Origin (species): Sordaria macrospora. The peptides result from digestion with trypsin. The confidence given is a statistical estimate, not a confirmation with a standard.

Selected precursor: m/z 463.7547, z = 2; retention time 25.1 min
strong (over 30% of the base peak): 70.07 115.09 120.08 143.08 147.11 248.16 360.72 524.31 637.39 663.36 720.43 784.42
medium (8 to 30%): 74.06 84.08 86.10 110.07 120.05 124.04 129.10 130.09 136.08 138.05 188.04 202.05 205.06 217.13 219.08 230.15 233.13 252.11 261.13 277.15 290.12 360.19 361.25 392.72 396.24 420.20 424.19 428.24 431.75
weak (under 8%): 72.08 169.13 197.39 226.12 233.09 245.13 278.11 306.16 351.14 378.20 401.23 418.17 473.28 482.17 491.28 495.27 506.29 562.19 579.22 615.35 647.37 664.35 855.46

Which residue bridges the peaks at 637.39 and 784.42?
Measured gap 147.03 versus residue mass 147.04: a match to methionine (M) with oxidation.

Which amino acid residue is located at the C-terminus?
K (lysine).

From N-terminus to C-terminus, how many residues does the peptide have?
Residue count: 8.

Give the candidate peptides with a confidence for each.
AAM(ox)IYLTK
Posterior probability: 99%

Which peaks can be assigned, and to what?
74.06: Imm-T
84.08: Imm-K-NH3
86.10: Imm-L/I
115.09: a(2)
129.10: y(1)-H2O
130.09: y(1)-NH3
136.08: Imm-Y
143.08: b(2)
147.11: y(1)
219.08: AM(ox) internal
226.12: b(3)-CH4SO
230.15: y(2)-H2O
233.13: M(ox)I-CO internal
248.16: y(2)
261.13: M(ox)I internal
277.15: IY internal
290.12: b(3)
360.19: YLT-H2O internal
360.72: y(6)-CH4SO++
361.25: y(3)
378.20: YLT internal
392.72: y(6)++
396.24: y(7)-CH4SO++
424.19: M(ox)IY internal
428.24: y(7)++
431.75: parent-CH4SO++
491.28: IYLT internal
506.29: y(4)-H2O
524.31: y(4)
615.35: b(6)-CH4SO
637.39: y(5)
720.43: y(6)-CH4SO
784.42: y(6)
855.46: y(7)

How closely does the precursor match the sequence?
The error is +0.6 ppm, given a calculated m/z of 463.7544.

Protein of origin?
Uncharacterized protein (SMACR_09397, A0A8S8ZFY6), residues 212 to 219.